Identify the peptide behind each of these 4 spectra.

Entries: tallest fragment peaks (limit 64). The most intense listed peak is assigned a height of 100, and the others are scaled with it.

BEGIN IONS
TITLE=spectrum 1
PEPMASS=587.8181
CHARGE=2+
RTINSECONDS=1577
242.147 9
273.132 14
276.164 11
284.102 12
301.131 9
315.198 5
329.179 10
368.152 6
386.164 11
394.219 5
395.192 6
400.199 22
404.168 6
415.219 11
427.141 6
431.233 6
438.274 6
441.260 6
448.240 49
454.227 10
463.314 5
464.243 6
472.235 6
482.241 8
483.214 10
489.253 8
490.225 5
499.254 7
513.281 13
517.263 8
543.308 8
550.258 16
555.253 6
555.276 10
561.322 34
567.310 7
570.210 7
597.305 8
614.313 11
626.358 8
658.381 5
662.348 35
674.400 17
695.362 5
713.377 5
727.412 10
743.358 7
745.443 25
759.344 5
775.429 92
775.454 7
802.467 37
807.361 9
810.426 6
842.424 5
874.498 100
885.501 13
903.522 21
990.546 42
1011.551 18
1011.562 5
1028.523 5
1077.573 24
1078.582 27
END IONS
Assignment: PSSTGALITEAK (prob. 90%)
Formula: C50H87N13O19 | Theoretical neutral mass: 1173.6241 Da | Error: -2.1 ppm | Bond coverage: 9 of 11 | Measured neutral mass: 1173.622 Da | Order not fixed by the main ion series: T9-A11
What each peak is: y4 (448.24), y5 +I (561.32), y6 +L (674.40), y7 +A (745.44), y8 +G (802.47), y9 +T (903.52), y10 +S (990.55), y11 +S (1077.57), b7 (614.31), b11 (1028.52), y3-H2O (329.18), y5-H2O (543.31), y9-H2O (885.50), b6-H2O (483.21), b9-H2O (810.43), int. GAL (242.15), int. ITEA (415.22), y11 iso1 (1078.58)
Probable second peptide in the scan: YHVLLASDTR/2 at m/z 587.81, with y2 (276.16), b2 (301.13), b3 (400.20), b4 (513.28), y6 (662.35), y7 (775.43), y8 (874.50), y9 (1011.55)

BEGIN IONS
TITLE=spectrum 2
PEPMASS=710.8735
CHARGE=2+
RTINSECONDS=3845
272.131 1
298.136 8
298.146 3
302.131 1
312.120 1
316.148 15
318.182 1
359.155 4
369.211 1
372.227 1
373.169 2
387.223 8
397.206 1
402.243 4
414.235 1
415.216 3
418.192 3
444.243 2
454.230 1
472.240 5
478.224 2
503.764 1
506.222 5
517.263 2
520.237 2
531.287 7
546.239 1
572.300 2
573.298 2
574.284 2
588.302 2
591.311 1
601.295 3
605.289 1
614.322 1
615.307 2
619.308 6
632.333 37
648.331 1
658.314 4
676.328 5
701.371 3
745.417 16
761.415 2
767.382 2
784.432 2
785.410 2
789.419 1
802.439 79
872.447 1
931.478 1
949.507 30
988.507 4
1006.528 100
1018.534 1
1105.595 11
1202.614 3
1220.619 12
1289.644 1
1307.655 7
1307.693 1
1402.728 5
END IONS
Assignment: LSDVGFGITEINR (prob. 99%)
Formula: C62H101N17O21 | Theoretical neutral mass: 1419.7358 Da | Error: -2.4 ppm | Bond coverage: 10 of 12 | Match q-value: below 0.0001 | Source protein: Uncharacterized protein LOC113062365 (LOC113062365, A0A6P6LTY4) | Measured neutral mass: 1419.732 Da | Order not fixed by the main ion series: I11-R13
What each peak is: y3 +INR (402.24), y4 +E (531.29), y5 +T (632.33), y6 +I (745.42), y7 +G (802.44), y8 +F (949.51), y9 +G (1006.53), y9^2 (503.76), y10 +V (1105.60), y11 +D (1220.62), y12 +S (1307.66), b3 +LSD (316.15), b4 +V (415.22), b5 +G (472.24), b6 +F (619.31), b7 +G (676.33), b8 +I (789.42), y2-NH3 (272.13), y5-H2O (614.32), y5-NH3 (615.31), y7-H2O (784.43), y7-NH3 (785.41), y9-H2O (988.51), y11-H2O (1202.61), y12-H2O (1289.64), b3-H2O (298.14), b4-H2O (397.21), b5-H2O (454.23), b6-H2O (601.30), b7-H2O (658.31), b9-H2O (872.45), a4 (387.22), a5 (444.24), a6 (591.31), a7 (648.33), a8 (761.42), int. SDV (302.13), int. FGI (318.18), int. SDVG (359.16)

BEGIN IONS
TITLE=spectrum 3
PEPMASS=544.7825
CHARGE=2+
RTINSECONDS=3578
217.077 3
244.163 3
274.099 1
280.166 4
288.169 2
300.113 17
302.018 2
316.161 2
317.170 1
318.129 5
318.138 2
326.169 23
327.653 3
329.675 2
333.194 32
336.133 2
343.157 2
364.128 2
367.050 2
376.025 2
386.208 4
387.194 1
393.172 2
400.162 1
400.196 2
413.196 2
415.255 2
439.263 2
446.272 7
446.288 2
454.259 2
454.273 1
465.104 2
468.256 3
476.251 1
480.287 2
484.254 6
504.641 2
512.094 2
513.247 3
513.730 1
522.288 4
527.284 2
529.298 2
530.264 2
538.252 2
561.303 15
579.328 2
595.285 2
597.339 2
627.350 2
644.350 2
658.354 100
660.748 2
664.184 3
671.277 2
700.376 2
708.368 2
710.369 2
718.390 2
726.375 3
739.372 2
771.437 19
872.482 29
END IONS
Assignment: SETIPDIWK (prob. 99%)
Formula: C50H77N11O16 | Theoretical neutral mass: 1087.5550 Da | Error: -4.2 ppm | Bond coverage: 6 of 8 | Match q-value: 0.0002 | Source protein: Uncharacterized protein LOC113062365 (LOC113062365, A0A6P6LTY4) | Measured neutral mass: 1087.550 Da | Order not fixed by the main ion series: S1-E2, W8-K9
What each peak is: y2 +WK (333.19), y3 +I (446.27), y4 +D (561.30), y5 +P (658.35), y6 +I (771.44), y7 +T (872.48), b3 +SET (318.13), y2-NH3 (316.16), b4-H2O (413.20), int. IPD (326.17)

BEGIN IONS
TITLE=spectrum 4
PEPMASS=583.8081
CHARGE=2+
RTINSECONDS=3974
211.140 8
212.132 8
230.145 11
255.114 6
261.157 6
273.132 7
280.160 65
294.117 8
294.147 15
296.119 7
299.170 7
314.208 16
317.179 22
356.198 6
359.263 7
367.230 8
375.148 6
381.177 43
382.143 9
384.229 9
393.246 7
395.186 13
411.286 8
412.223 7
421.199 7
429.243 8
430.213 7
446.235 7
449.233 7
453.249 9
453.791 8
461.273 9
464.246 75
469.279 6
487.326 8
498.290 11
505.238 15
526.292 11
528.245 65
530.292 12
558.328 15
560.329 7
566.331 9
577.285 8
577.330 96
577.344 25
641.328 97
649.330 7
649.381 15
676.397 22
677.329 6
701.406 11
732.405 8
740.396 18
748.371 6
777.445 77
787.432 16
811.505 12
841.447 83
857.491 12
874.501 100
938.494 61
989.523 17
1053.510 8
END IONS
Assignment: IDPTVLFSM(ox)K (prob. 99%)
Formula: C53H87N11O16S | Theoretical neutral mass: 1165.6053 Da | Error: -3.1 ppm | Bond coverage: 8 of 9 | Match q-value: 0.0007 | Source protein: Uncharacterized protein LOC113062365 (LOC113062365, A0A6P6LTY4) | Measured neutral mass: 1165.602 Da | Order not fixed by the main ion series: M9-K10
What each peak is: y2 +M(ox)K (294.15), y3 +S (381.18), y4 +F (528.25), y5 +L (641.33), y6 +V (740.40), y7 +T (841.45), y8 +P (938.49), y9 +D (1053.51), y3-CH4SO (317.18), y4-CH4SO (464.25), y5-CH4SO (577.33), y6-CH4SO (676.40), y7-CH4SO (777.45), y7-H2O^2 (412.22), y8-CH4SO (874.50), y9-CH4SO (989.52), int. TVL (314.21), int. FSM(ox) (382.14), int. TVLF (461.27), int. PTVLF (558.33)

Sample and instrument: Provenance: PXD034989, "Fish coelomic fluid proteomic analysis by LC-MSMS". For digestion, trypsin was used. Data acquired on timsTOF Pro.